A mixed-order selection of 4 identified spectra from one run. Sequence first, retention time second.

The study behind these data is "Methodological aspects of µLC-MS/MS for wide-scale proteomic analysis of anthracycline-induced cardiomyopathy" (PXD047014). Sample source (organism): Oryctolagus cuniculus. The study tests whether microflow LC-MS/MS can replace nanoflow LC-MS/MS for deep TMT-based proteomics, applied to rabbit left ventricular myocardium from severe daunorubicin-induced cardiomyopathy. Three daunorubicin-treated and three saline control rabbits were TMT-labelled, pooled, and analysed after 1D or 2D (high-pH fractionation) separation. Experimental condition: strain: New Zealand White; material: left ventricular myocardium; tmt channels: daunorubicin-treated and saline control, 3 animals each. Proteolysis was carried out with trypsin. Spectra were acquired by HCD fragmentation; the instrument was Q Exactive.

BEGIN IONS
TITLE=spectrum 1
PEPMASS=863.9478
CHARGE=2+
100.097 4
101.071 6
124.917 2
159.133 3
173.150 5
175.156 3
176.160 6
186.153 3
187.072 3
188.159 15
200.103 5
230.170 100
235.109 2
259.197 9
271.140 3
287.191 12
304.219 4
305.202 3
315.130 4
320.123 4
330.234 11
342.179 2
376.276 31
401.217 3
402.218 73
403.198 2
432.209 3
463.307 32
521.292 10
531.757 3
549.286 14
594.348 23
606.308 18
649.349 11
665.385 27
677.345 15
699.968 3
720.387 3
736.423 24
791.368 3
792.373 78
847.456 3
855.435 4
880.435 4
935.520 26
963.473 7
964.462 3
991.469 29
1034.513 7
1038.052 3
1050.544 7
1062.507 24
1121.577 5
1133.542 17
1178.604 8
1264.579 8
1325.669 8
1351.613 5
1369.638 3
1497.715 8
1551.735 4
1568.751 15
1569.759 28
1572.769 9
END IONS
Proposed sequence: [TMT6plex]-GDFGADAQAAMSK[TMT6plex]
Posterior probability: 99%
Explained peaks:
intact tag: 230.17
b6: 792.37
b2: 402.22
y2: 463.31
y1: 376.28
b8: 991.47
y4: 665.39
y7: 935.52
y5: 736.42
b9: 1062.51
y3: 594.35
b4: 606.31
b10: 1133.54
b5: 677.35
b3: 549.29
b1: 287.19
a5: 649.35
a3: 521.29
a1: 259.20
y10: 1178.60
y11: 1325.67
b11: 1264.58
y8: 1050.54
a9: 1034.51
a8: 963.47
imm Q: 101.07
y9: 1121.58
int. AQ: 200.10
b12: 1351.61
int. DFG: 320.12
int. DAQ: 315.13
precursor-NH3 2+: 855.44
int. AQA: 271.14
y6-NH3: 847.46
int. AD: 187.07
int. AQAA: 342.18
Retention time: 54.1 min

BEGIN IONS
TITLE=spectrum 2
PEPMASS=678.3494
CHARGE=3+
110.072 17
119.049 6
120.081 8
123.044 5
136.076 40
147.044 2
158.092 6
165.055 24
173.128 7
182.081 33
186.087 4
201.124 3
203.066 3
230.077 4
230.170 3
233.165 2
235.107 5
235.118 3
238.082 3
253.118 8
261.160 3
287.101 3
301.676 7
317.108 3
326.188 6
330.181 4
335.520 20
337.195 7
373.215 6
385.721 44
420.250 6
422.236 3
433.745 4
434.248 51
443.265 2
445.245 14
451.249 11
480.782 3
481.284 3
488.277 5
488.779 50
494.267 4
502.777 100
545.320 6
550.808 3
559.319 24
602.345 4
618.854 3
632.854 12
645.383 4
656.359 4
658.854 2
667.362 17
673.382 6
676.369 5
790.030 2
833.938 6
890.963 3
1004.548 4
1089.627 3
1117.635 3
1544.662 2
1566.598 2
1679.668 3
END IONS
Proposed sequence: [TMT6plex]-RSEAPPHIFSISDNAY
Posterior probability: 99%
Explained peaks:
b7 2+: 502.78
b6 2+: 434.25
b5 2+: 385.72
imm Y: 136.08
y1: 182.08
b8 2+: 559.32
imm H: 110.07
b10-H2O 2+: 667.36
b9 2+: 632.85
imm F: 120.08
y2: 253.12
b4 2+: 337.20
int. SI-CO: 173.13
b3 2+: 301.68
b13 2+: 833.94
int. NA-CO: 158.09
b4: 673.38
b10 2+: 676.37
y2-H2O: 235.11
b4-NH3: 656.36
a4: 645.38
b7: 1004.55
b3: 602.35
b7-NH3 2+: 494.27
int. DN: 230.08
int. NA: 186.09
b14 2+: 890.96
int. PH: 235.12
int. IF: 261.16
intact tag: 230.17
int. SD: 203.07
b8-NH3 2+: 550.81
int. SDN: 317.11
b8: 1117.64
int. SI: 201.12
int. IF-CO: 233.17
Retention time: 59.4 min

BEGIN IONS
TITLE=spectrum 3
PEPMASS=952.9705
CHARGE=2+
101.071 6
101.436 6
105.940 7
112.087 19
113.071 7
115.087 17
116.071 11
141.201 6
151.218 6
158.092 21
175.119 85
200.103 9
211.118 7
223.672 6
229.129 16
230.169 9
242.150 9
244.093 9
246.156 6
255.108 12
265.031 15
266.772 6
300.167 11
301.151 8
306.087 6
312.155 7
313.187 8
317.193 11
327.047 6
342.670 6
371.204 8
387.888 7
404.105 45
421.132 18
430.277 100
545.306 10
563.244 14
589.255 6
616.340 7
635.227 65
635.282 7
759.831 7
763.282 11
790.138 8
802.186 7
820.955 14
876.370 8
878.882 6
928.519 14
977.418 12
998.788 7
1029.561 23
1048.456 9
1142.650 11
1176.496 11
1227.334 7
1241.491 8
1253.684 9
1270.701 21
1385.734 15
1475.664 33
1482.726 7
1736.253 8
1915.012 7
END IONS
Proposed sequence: C[Methylthio]DRVDQLTAQLADLAAR
Posterior probability: 99%
Explained peaks:
y4: 430.28
y1: 175.12
b5: 635.23
b3-NH3: 404.11
b13: 1475.66
y10: 1029.56
y12: 1270.70
y1-NH3: 158.09
imm R-NH3: 112.09
b3: 421.13
y2-NH3: 229.13
y13: 1385.73
b2: 265.03
y15 2+: 820.96
y9: 928.52
b8: 977.42
y11: 1142.65
y3: 317.19
y3-NH3: 300.17
b6: 763.28
y5: 545.31
int. AQ: 200.10
int. DQ: 244.09
b9: 1048.46
y12-NH3: 1253.68
int. QL: 242.15
int. DRV: 371.20
b7: 876.37
int. AQL: 313.19
int. TAQ: 301.15
y6: 616.34
imm Q: 101.07
y2: 246.16
Retention time: 74.5 min

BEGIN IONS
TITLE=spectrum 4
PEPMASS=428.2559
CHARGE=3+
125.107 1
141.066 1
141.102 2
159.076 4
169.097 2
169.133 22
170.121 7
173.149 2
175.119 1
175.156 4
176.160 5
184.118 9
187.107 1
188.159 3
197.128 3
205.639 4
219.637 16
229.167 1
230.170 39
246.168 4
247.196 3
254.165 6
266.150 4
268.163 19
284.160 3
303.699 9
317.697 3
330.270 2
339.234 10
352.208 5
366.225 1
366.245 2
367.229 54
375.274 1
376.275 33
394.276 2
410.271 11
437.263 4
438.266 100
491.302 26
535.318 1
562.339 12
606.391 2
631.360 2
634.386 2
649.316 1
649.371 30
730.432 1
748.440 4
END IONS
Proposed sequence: [TMT6plex]-HAPVSADK[TMT6plex]
Posterior probability: 99%
Explained peaks:
b2: 438.27
b1: 367.23
intact tag: 230.17
y1: 376.28
y4: 649.37
y2: 491.30
int. PV-CO: 169.13
b3 2+: 268.16
b2 2+: 219.64
y3: 562.34
a2: 410.27
a1: 339.23
b1 2+: 184.12
b5-H2O 2+: 352.21
int. PVS-H2O: 266.15
y5: 748.44
int. SA: 159.08
int. PV: 197.13
b4 2+: 317.70
int. PVS: 284.16
a4: 606.39
int. AP: 169.10
b4: 634.39
int. AP-CO: 141.10
y4-H2O: 631.36
int. VS: 187.11
int. SA-H2O: 141.07
b3: 535.32
y5-H2O: 730.43
Retention time: 28.5 min